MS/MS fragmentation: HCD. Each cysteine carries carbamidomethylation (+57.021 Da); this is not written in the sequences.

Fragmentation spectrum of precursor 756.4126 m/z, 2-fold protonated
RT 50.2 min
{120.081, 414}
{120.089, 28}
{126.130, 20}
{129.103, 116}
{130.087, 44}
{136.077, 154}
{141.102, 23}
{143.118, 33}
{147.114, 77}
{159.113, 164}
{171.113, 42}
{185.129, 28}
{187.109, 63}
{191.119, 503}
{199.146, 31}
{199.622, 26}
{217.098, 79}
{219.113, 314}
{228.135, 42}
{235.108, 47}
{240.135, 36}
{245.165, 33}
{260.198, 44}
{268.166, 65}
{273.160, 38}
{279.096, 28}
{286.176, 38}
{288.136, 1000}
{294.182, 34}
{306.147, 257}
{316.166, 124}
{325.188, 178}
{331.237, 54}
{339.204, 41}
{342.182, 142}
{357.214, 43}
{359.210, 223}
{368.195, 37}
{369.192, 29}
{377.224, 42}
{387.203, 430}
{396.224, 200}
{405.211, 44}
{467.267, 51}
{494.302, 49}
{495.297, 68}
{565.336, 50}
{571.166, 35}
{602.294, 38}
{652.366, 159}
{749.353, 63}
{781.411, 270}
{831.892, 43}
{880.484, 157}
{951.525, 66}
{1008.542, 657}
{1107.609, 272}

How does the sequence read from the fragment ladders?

Precursor (2+) at m/z 756.4126: neutral mass 1510.811 Da.

y-ion series, C-terminus onward, starting at 19.018 (water plus a proton):
y1 147.114: +128.096 = K
y2 260.198: +113.084 = L/I
y3 331.237: +71.039 = A
y4 494.302: +163.065 = Y
y5 565.336: +71.034 = A
y6 652.366: +87.030 = S
y7 781.411: +129.045 = E
y8 880.484: +99.073 = V
y9 951.525: +71.041 = A
y10 1008.542: +57.017 = G
y11 1107.609: +99.067 = V
The gap from the last y ion to the whole peptide (MH+) is 404.21, which corresponds to an unread stretch

b series, read from the N-terminus, beginning at a proton (1.007):
b2 219.113: +218.106 = a mass that would fit A + F
b3 306.147: +87.034 = S
b4 405.211: +99.064 = V

That gives [gap 218.106]SVVGAVESAYALK; these steps do not settle the rest. L = Leu or Ile.

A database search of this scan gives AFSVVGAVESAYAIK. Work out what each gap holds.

218.106 Da is AF, whose residues add up to 218.106.
Total: 1510.803 Da calculated, 1510.811 Da from the precursor.

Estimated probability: 99%
Assignments: 147.114 (y1+ +K), 260.198 (y2+ +I), 331.237 (y3+ +A), 494.302 (y4+ +Y), 565.336 (y5+ +A), 652.366 (y6+ +S), 781.411 (y7+ +E), 880.484 (y8+ +V), 951.525 (y9+ +A), 1008.542 (y10+ +G), 1107.609 (y11+ +V), 219.113 (b2+ +AF), 306.147 (b3+ +S), 405.211 (b4+ +V), 129.103 (y1-H2O+), 130.087 (y1-NH3+), 467.267 (y9-H2O++), 288.136 (b3-H2O+), 387.203 (b4-H2O+), 191.119 (a2+), 143.118 (internal-AV-CO), 159.113 (internal-SV-CO), 171.113 (internal-AV), 185.129 (internal-AI), 187.109 (internal-SV), 199.146 (internal-VV), 217.098 (internal-FS-H2O), 228.135 (internal-VGA), 235.108 (internal-FS), 268.166 (internal-SVV-H2O), 286.176 (internal-SVV), 120.081 (immonium F), 136.077 (immonium Y)